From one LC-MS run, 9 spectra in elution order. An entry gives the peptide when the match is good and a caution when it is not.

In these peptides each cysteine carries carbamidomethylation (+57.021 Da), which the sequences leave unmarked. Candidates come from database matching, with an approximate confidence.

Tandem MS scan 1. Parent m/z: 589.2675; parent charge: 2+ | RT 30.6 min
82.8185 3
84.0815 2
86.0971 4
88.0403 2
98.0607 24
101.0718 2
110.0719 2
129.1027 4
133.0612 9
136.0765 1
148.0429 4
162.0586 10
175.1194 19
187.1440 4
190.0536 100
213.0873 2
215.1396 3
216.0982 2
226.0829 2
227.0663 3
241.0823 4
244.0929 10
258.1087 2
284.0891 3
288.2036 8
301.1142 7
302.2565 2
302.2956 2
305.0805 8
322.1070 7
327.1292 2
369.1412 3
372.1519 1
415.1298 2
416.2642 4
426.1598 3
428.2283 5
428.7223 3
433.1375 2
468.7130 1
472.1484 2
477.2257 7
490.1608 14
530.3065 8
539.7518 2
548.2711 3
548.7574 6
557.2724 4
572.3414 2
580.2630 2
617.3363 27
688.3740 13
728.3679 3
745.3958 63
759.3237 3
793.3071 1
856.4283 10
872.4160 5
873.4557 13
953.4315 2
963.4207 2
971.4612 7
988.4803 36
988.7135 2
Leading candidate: [+42.0106]-M[+15.9949]DQGASNQIR (99%)
PTMs: acetylation on the N-terminus and oxidation on M1
Precursor neutral mass: 1176.520 Da
Annotated peaks:
82.8185 3 ?
84.0815 2 ?
86.0971 4 imm. L/I
88.0403 2 imm. D
98.0607 24 ?
101.0718 2 imm. Q
110.0719 2 ?
129.1027 4 ?
133.0612 9 ?
136.0765 1 ?
148.0429 4 ?
162.0586 10 a(1)
175.1194 19 y(1)
187.1440 4 ?
190.0536 100 b(1)
213.0873 2 ?
215.1396 3 ?
216.0982 2 internal GAS
226.0829 2 ?
227.0663 3 ?
241.0823 4 b(2)-64
244.0929 10 internal DQ
258.1087 2 ?
284.0891 3 ?
288.2036 8 y(2)
301.1142 7 internal DQG
302.2565 2 ?
302.2956 2 ?
305.0805 8 b(2)
322.1070 7 ?
327.1292 2 ?
369.1412 3 b(3)-64
372.1519 1 internal DQGA
415.1298 2 b(3)-18
416.2642 4 y(3)
426.1598 3 b(4)-64
428.2283 5 y(8)-18^2+
428.7223 3 y(8)-17^2+
433.1375 2 b(3)
468.7130 1 ?
472.1484 2 b(4)-18
477.2257 7 ?
490.1608 14 b(4)
530.3065 8 y(4)
539.7518 2 ?
548.2711 3 ?
548.7574 6 ?
557.2724 4 precursor-64^2+
572.3414 2 ?
580.2630 2 precursor-18^2+
617.3363 27 y(5)
688.3740 13 y(6)
728.3679 3 y(7)-17
745.3958 63 y(7)
759.3237 3 ?
793.3071 1 ?
856.4283 10 y(8)-17
872.4160 5 ?
873.4557 13 y(8)
953.4315 2 ?
963.4207 2 ?
971.4612 7 y(9)-17
988.4803 36 y(9)
988.7135 2 ?

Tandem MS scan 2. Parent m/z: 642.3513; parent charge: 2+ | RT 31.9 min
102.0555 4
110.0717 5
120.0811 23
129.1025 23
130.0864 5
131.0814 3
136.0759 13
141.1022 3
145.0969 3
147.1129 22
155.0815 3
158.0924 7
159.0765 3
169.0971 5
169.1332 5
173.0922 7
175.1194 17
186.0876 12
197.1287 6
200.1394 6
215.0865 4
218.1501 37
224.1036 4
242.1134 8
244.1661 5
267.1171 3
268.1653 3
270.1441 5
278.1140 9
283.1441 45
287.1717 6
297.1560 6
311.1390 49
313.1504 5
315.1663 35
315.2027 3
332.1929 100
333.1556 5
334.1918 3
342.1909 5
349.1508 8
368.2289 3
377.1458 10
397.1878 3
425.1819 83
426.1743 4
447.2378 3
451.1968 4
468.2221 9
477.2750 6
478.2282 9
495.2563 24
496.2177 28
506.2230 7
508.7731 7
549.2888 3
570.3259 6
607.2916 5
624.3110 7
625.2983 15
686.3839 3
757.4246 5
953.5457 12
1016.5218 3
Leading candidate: ATSAPVAAAAASPAK (99%)
PTMs: none
Precursor neutral mass: 1282.688 Da
Annotated peaks:
102.0555 4 ?
110.0717 5 ?
120.0811 23 ?
129.1025 23 y(1)-18
130.0864 5 y(1)-17
131.0814 3 ?
136.0759 13 ?
141.1022 3 ?
145.0969 3 a(2)
147.1129 22 y(1)
155.0815 3 b(2)-18
158.0924 7 ?
159.0765 3 ?
169.0971 5 ?
169.1332 5 ?
173.0922 7 b(2)
175.1194 17 ?
186.0876 12 ?
197.1287 6 ?
200.1394 6 y(2)-18
215.0865 4 ?
218.1501 37 y(2)
224.1036 4 ?
242.1134 8 b(3)-18
244.1661 5 ?
267.1171 3 ?
268.1653 3 ?
270.1441 5 ?
278.1140 9 ?
283.1441 45 ?
287.1717 6 ?
297.1560 6 ?
311.1390 49 ?
313.1504 5 b(4)-18
315.1663 35 ?
315.2027 3 y(3)
332.1929 100 ?
333.1556 5 ?
334.1918 3 ?
342.1909 5 ?
349.1508 8 ?
368.2289 3 ?
377.1458 10 ?
397.1878 3 ?
425.1819 83 ?
426.1743 4 ?
447.2378 3 ?
451.1968 4 ?
468.2221 9 ?
477.2750 6 y(11)^2+
478.2282 9 ?
495.2563 24 ?
496.2177 28 ?
506.2230 7 ?
508.7731 7 ?
549.2888 3 ?
570.3259 6 ?
607.2916 5 ?
624.3110 7 ?
625.2983 15 ?
686.3839 3 y(8)
757.4246 5 y(9)
953.5457 12 y(11)
1016.5218 3 ?

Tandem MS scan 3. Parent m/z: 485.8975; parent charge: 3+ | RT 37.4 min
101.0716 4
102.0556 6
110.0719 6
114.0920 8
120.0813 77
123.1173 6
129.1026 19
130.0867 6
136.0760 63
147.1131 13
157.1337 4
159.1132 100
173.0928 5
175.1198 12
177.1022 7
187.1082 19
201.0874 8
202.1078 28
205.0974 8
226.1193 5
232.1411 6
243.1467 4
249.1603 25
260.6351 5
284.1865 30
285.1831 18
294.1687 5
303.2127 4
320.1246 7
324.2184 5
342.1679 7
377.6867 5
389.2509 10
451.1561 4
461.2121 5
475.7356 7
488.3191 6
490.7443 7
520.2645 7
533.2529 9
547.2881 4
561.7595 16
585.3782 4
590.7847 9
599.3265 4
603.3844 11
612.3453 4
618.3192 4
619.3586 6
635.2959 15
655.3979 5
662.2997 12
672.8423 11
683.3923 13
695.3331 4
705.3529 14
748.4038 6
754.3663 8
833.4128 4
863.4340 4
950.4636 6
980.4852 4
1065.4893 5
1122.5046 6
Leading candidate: SVFGDSDEMVNKK (99%)
PTMs: none
Precursor neutral mass: 1454.671 Da
Annotated peaks:
101.0716 4 ?
102.0556 6 imm. E
110.0719 6 ?
114.0920 8 ?
120.0813 77 imm. F
123.1173 6 ?
129.1026 19 y(1)-18
130.0867 6 y(1)-17
136.0760 63 ?
147.1131 13 y(1)
157.1337 4 ?
159.1132 100 a(2)
173.0928 5 ?
175.1198 12 ?
177.1022 7 internal FG-28
187.1082 19 b(2)
201.0874 8 ?
202.1078 28 ?
205.0974 8 internal FG
226.1193 5 ?
232.1411 6 ?
243.1467 4 internal NK
249.1603 25 ?
260.6351 5 ?
284.1865 30 ?
285.1831 18 ?
294.1687 5 ?
303.2127 4 ?
320.1246 7 internal FGD
324.2184 5 ?
342.1679 7 ?
377.6867 5 ?
389.2509 10 y(3)
451.1561 4 ?
461.2121 5 ?
475.7356 7 y(8)^2+
488.3191 6 y(4)
490.7443 7 ?
520.2645 7 ?
533.2529 9 y(9)^2+
547.2881 4 ?
561.7595 16 y(10)^2+
585.3782 4 ?
590.7847 9 ?
599.3265 4 ?
603.3844 11 ?
612.3453 4 ?
618.3192 4 ?
619.3586 6 y(5)
635.2959 15 y(11)^2+
655.3979 5 ?
662.2997 12 ?
672.8423 11 ?
683.3923 13 ?
695.3331 4 ?
705.3529 14 ?
748.4038 6 y(6)
754.3663 8 ?
833.4128 4 ?
863.4340 4 y(7)
950.4636 6 y(8)
980.4852 4 ?
1065.4893 5 y(9)
1122.5046 6 y(10)
Likely co-fragmented peptide: YLAEFQSAEDRK (3+, m/z 486.24): y(2) 303.2127, y(4) 547.2881, y(5) 618.3192, y(6) 705.3529, y(7) 833.4128, y(8) 980.4852

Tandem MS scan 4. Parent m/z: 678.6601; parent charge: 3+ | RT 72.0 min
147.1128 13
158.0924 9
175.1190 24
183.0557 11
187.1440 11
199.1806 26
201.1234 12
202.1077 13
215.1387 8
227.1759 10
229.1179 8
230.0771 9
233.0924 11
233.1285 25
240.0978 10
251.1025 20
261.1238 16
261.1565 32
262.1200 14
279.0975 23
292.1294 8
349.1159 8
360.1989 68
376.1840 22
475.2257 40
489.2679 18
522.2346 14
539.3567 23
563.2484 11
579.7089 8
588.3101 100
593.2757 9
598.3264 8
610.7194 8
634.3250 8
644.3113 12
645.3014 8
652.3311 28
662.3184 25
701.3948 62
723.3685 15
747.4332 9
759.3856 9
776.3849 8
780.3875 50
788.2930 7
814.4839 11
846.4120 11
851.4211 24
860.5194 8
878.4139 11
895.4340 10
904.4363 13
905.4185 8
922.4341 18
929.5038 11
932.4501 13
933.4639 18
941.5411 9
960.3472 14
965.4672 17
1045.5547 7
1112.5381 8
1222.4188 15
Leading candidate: LTNSM[+15.9949]VPYFNAGAYLDNK (99%)
PTMs: oxidation on M5
Precursor neutral mass: 2032.958 Da
Annotated peaks:
147.1128 13 y(1)
158.0924 9 ?
175.1190 24 ?
183.0557 11 ?
187.1440 11 a(2)
199.1806 26 ?
201.1234 12 ?
202.1077 13 ?
215.1387 8 b(2)
227.1759 10 ?
229.1179 8 ?
230.0771 9 ?
233.0924 11 ?
233.1285 25 ?
240.0978 10 ?
251.1025 20 ?
261.1238 16 ?
261.1565 32 y(2)
262.1200 14 ?
279.0975 23 ?
292.1294 8 internal GAY
349.1159 8 internal NSM[+15.9949]
360.1989 68 ?
376.1840 22 y(3)
475.2257 40 ?
489.2679 18 y(4)
522.2346 14 internal PYFN
539.3567 23 ?
563.2484 11 b(5)
579.7089 8 ?
588.3101 100 ?
593.2757 9 internal PYFNA
598.3264 8 ?
610.7194 8 ?
634.3250 8 y(5)-18
644.3113 12 b(6)-18
645.3014 8 b(6)-17
652.3311 28 y(5)
662.3184 25 b(6)
701.3948 62 ?
723.3685 15 y(6)
747.4332 9 ?
759.3856 9 ?
776.3849 8 ?
780.3875 50 y(7)
788.2930 7 ?
814.4839 11 ?
846.4120 11 ?
851.4211 24 y(8)
860.5194 8 ?
878.4139 11 ?
895.4340 10 ?
904.4363 13 b(8)-18
905.4185 8 b(8)-17
922.4341 18 b(8)
929.5038 11 ?
932.4501 13 ?
933.4639 18 ?
941.5411 9 ?
960.3472 14 ?
965.4672 17 y(9)
1045.5547 7 ?
1112.5381 8 y(10)
1222.4188 15 ?

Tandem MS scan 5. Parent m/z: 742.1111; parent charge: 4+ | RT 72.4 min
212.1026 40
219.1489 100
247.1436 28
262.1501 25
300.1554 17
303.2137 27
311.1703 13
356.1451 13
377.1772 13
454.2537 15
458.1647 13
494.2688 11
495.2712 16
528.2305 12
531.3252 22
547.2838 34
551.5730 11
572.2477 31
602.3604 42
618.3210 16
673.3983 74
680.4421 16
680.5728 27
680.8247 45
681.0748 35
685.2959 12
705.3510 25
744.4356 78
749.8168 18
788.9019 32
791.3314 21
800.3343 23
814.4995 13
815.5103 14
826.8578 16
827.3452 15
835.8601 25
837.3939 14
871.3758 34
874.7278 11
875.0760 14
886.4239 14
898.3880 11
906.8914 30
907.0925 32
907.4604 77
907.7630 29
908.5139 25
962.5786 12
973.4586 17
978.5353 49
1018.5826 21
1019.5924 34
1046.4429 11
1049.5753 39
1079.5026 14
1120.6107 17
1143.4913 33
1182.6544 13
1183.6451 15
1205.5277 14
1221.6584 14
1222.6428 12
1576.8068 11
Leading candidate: VFPNMDVM[+15.9949]RPADPEETAAAYAAALDRK (55%); else VFPNM[+15.9949]DVMRPADPEETAAAYAAALDRK (35%)
The peaks do not settle the modification site.
Precursor neutral mass: 2964.415 Da
Annotated peaks (best match):
212.1026 40 ?
219.1489 100 a(2)
247.1436 28 b(2)
262.1501 25 ?
300.1554 17 internal ALD
303.2137 27 y(2)
311.1703 13 ?
356.1451 13 internal PEE
377.1772 13 ?
454.2537 15 y(8)^2+
458.1647 13 ?
494.2688 11 ?
495.2712 16 ?
528.2305 12 internal PEETA
531.3252 22 y(4)
547.2838 34 ?
551.5730 11 ?
572.2477 31 b(5)-17
602.3604 42 y(5)
618.3210 16 ?
673.3983 74 y(6)
680.4421 16 ?
680.5728 27 y(25)^4+
680.8247 45 y(25)^4+ isotope
681.0748 35 y(25)^4+ 2nd isotope
685.2959 12 ?
705.3510 25 ?
744.4356 78 y(7)
749.8168 18 ?
788.9019 32 y(15)^2+
791.3314 21 ?
800.3343 23 ?
814.4995 13 ?
815.5103 14 ?
826.8578 16 ?
827.3452 15 ?
835.8601 25 ?
837.3939 14 ?
871.3758 34 ?
874.7278 11 ?
875.0760 14 ?
886.4239 14 ?
898.3880 11 ?
906.8914 30 ?
907.0925 32 y(25)^3+
907.4604 77 ?
907.7630 29 ?
908.5139 25 ?
962.5786 12 ?
973.4586 17 ?
978.5353 49 y(9)
1018.5826 21 ?
1019.5924 34 ?
1046.4429 11 ?
1049.5753 39 y(10)
1079.5026 14 ?
1120.6107 17 y(11)
1143.4913 33 ?
1182.6544 13 ?
1183.6451 15 ?
1205.5277 14 ?
1221.6584 14 y(12)
1222.6428 12 ?
1576.8068 11 y(15)

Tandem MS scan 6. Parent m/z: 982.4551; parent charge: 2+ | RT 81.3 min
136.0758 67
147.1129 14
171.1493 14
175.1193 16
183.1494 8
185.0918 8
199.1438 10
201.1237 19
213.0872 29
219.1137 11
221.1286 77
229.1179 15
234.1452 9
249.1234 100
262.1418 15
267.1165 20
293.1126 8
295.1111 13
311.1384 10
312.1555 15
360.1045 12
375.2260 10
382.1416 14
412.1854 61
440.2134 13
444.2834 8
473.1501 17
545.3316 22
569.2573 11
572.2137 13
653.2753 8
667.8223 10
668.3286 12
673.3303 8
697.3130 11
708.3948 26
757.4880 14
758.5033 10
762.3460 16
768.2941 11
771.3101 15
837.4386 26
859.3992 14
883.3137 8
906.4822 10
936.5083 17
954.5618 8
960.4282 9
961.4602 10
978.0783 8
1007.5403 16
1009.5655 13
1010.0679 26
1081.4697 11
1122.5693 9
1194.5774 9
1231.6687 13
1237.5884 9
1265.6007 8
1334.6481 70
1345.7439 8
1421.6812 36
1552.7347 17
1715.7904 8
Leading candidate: TFYMSPDDAVEYGLIDK (99%)
PTMs: none
Precursor neutral mass: 1962.896 Da
Annotated peaks:
136.0758 67 imm. Y
147.1129 14 y(1)
171.1493 14 ?
175.1193 16 ?
183.1494 8 ?
185.0918 8 internal SP
199.1438 10 ?
201.1237 19 internal VE-28
213.0872 29 internal PD
219.1137 11 ?
221.1286 77 a(2)
229.1179 15 internal VE
234.1452 9 ?
249.1234 100 b(2)
262.1418 15 y(2)
267.1165 20 internal YM-28
293.1126 8 internal EY
295.1111 13 internal YM
311.1384 10 internal FY
312.1555 15 ?
360.1045 12 ?
375.2260 10 y(3)
382.1416 14 internal YMS
412.1854 61 b(3)
440.2134 13 ?
444.2834 8 ?
473.1501 17 ?
545.3316 22 y(5)
569.2573 11 ?
572.2137 13 ?
653.2753 8 ?
667.8223 10 y(12)^2+
668.3286 12 y(12)^2+ isotope
673.3303 8 ?
697.3130 11 ?
708.3948 26 y(6)
757.4880 14 ?
758.5033 10 ?
762.3460 16 ?
768.2941 11 ?
771.3101 15 ?
837.4386 26 y(7)
859.3992 14 ?
883.3137 8 ?
906.4822 10 ?
936.5083 17 y(8)
954.5618 8 ?
960.4282 9 ?
961.4602 10 ?
978.0783 8 ?
1007.5403 16 y(9)
1009.5655 13 ?
1010.0679 26 ?
1081.4697 11 ?
1122.5693 9 y(10)
1194.5774 9 ?
1231.6687 13 ?
1237.5884 9 y(11)
1265.6007 8 ?
1334.6481 70 y(12)
1345.7439 8 ?
1421.6812 36 y(13)
1552.7347 17 y(14)
1715.7904 8 y(15)

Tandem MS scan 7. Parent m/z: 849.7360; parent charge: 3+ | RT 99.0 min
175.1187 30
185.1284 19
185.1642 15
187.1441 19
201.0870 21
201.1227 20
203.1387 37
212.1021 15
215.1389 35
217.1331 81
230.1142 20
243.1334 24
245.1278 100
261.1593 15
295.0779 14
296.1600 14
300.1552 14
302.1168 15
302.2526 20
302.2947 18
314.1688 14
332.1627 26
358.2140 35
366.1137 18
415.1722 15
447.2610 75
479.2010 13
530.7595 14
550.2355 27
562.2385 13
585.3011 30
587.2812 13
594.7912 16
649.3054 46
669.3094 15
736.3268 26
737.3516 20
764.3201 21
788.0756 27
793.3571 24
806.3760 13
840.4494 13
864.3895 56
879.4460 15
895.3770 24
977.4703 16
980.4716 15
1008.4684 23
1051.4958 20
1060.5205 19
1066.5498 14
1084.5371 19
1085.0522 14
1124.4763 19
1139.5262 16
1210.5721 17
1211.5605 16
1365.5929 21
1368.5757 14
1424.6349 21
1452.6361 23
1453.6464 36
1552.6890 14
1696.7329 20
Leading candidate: LAM[+15.9949]M[+15.9949]AVSGALTQMAMFGHGYPFLA (99%)
PTMs: oxidation on M3 and oxidation on M4
Precursor neutral mass: 2546.186 Da
Annotated peaks:
175.1187 30 ?
185.1284 19 b(2)
185.1642 15 ?
187.1441 19 ?
201.0870 21 ?
201.1227 20 ?
203.1387 37 y(2)
212.1021 15 ?
215.1389 35 ?
217.1331 81 ?
230.1142 20 ?
243.1334 24 ?
245.1278 100 ?
261.1593 15 ?
295.0779 14 ?
296.1600 14 ?
300.1552 14 ?
302.1168 15 ?
302.2526 20 ?
302.2947 18 ?
314.1688 14 ?
332.1627 26 b(3)
358.2140 35 internal PFL
366.1137 18 internal AM[+15.9949]M[+15.9949]
415.1722 15 internal GHGY
447.2610 75 y(4)
479.2010 13 b(4)
530.7595 14 ?
550.2355 27 b(5)
562.2385 13 ?
585.3011 30 b(6)-64
587.2812 13 ?
594.7912 16 ?
649.3054 46 b(6)
669.3094 15 ?
736.3268 26 b(7)
737.3516 20 ?
764.3201 21 ?
788.0756 27 ?
793.3571 24 b(8)
806.3760 13 ?
840.4494 13 ?
864.3895 56 b(9)
879.4460 15 ?
895.3770 24 ?
977.4703 16 b(10)
980.4716 15 ?
1008.4684 23 ?
1051.4958 20 ?
1060.5205 19 b(11)-18
1066.5498 14 ?
1084.5371 19 ?
1085.0522 14 ?
1124.4763 19 ?
1139.5262 16 y(10)
1210.5721 17 y(11)
1211.5605 16 ?
1365.5929 21 ?
1368.5757 14 ?
1424.6349 21 ?
1452.6361 23 y(13)-17
1453.6464 36 y(13)-17 isotope
1552.6890 14 y(14)-18
1696.7329 20 ?

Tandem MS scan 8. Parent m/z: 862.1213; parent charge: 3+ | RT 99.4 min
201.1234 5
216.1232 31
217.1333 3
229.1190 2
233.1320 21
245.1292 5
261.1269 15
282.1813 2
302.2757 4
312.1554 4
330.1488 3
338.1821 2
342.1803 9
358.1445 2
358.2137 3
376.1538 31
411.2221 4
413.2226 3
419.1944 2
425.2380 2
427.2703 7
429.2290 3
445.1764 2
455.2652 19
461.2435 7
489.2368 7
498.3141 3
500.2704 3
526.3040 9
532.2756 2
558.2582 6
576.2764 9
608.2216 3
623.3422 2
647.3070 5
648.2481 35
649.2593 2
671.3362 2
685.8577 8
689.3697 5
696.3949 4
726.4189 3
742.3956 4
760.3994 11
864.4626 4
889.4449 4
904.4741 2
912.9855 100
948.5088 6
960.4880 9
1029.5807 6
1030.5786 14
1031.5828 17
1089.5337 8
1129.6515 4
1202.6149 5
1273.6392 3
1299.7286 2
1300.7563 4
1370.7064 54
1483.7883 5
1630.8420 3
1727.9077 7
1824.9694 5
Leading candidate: M[+15.9949]IDISLAPPFLPALEAEAITHYR (99%)
PTMs: oxidation on M1
Precursor neutral mass: 2583.342 Da
Annotated peaks:
201.1234 5 internal IS
216.1232 31 ?
217.1333 3 internal PF-28
229.1190 2 internal ID
233.1320 21 a(2)
245.1292 5 internal PF
261.1269 15 b(2)
282.1813 2 internal LAP
302.2757 4 ?
312.1554 4 b(3)-64
330.1488 3 ?
338.1821 2 y(2)
342.1803 9 internal PPF
358.1445 2 b(3)-18
358.2137 3 internal PFL
376.1538 31 b(3)
411.2221 4 internal PALE
413.2226 3 ?
419.1944 2 ?
425.2380 2 b(4)-64
427.2703 7 ?
429.2290 3 ?
445.1764 2 ?
455.2652 19 internal PPFL
461.2435 7 a(4)
489.2368 7 b(4)
498.3141 3 ?
500.2704 3 ?
526.3040 9 internal PFLPA
532.2756 2 ?
558.2582 6 b(5)-18
576.2764 9 b(5)
608.2216 3 ?
623.3422 2 ?
647.3070 5 ?
648.2481 35 ?
649.2593 2 ?
671.3362 2 b(6)-18
685.8577 8 y(12)^2+
689.3697 5 y(5)
696.3949 4 b(7)-64
726.4189 3 ?
742.3956 4 y(13)^2+
760.3994 11 b(7)
864.4626 4 y(15)^2+
889.4449 4 y(7)
904.4741 2 y(16)-17^2+
912.9855 100 y(16)^2+
948.5088 6 y(17)^2+
960.4880 9 y(8)
1029.5807 6 ?
1030.5786 14 ?
1031.5828 17 ?
1089.5337 8 y(9)
1129.6515 4 ?
1202.6149 5 y(10)
1273.6392 3 y(11)
1299.7286 2 ?
1300.7563 4 ?
1370.7064 54 y(12)
1483.7883 5 y(13)
1630.8420 3 y(14)
1727.9077 7 y(15)
1824.9694 5 ?

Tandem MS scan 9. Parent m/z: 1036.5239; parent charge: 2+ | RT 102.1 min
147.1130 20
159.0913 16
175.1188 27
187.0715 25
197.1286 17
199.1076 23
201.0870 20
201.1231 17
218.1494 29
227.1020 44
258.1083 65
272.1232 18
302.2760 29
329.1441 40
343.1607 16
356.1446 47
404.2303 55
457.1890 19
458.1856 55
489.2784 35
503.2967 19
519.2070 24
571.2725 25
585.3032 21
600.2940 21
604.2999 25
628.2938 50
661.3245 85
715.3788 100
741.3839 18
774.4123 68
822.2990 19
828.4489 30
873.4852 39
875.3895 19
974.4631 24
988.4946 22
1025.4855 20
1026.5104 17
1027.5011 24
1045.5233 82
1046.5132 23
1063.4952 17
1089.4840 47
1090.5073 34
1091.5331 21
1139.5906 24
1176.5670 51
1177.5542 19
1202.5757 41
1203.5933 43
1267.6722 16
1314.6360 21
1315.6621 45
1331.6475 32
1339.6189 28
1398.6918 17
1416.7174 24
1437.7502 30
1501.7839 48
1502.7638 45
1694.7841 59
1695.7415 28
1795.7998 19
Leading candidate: DAAAELGIQLM[+15.9949]DLPDVWAK (99%)
PTMs: oxidation on M11
Precursor neutral mass: 2071.033 Da
Annotated peaks:
147.1130 20 y(1)
159.0913 16 imm. W
175.1188 27 ?
187.0715 25 b(2)
197.1286 17 ?
199.1076 23 ?
201.0870 20 ?
201.1231 17 y(2)-17
218.1494 29 y(2)
227.1020 44 ?
258.1083 65 b(3)
272.1232 18 internal AAE
302.2760 29 ?
329.1441 40 b(4)
343.1607 16 internal AAAE
356.1446 47 ?
404.2303 55 y(3)
457.1890 19 ?
458.1856 55 b(5)
489.2784 35 ?
503.2967 19 y(4)
519.2070 24 ?
571.2725 25 b(6)
585.3032 21 ?
600.2940 21 a(7)
604.2999 25 ?
628.2938 50 b(7)
661.3245 85 ?
715.3788 100 y(6)
741.3839 18 b(8)
774.4123 68 ?
822.2990 19 ?
828.4489 30 y(7)
873.4852 39 ?
875.3895 19 ?
974.4631 24 ?
988.4946 22 ?
1025.4855 20 ?
1026.5104 17 ?
1027.5011 24 precursor-18^2+
1045.5233 82 ?
1046.5132 23 ?
1063.4952 17 ?
1089.4840 47 ?
1090.5073 34 y(9)
1091.5331 21 ?
1139.5906 24 ?
1176.5670 51 ?
1177.5542 19 ?
1202.5757 41 ?
1203.5933 43 y(10)
1267.6722 16 y(11)-64
1314.6360 21 y(11)-17
1315.6621 45 ?
1331.6475 32 y(11)
1339.6189 28 ?
1398.6918 17 ?
1416.7174 24 ?
1437.7502 30 ?
1501.7839 48 y(13)
1502.7638 45 ?
1694.7841 59 ?
1695.7415 28 ?
1795.7998 19 ?

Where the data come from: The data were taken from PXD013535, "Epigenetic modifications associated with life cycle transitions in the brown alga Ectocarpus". The material is from Ectocarpus siliculosus. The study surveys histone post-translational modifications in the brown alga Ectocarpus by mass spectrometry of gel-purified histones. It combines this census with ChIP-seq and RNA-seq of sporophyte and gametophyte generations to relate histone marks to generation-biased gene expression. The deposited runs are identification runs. Recorded for this sample: strain: Ec32; material: histones from isolated nuclei; extract: acid-extracted histones, SDS-PAGE gel band, protease digest. For digestion, trypsin was used. Mass spectrometer Q Exactive HF-X, fragmentation HCD.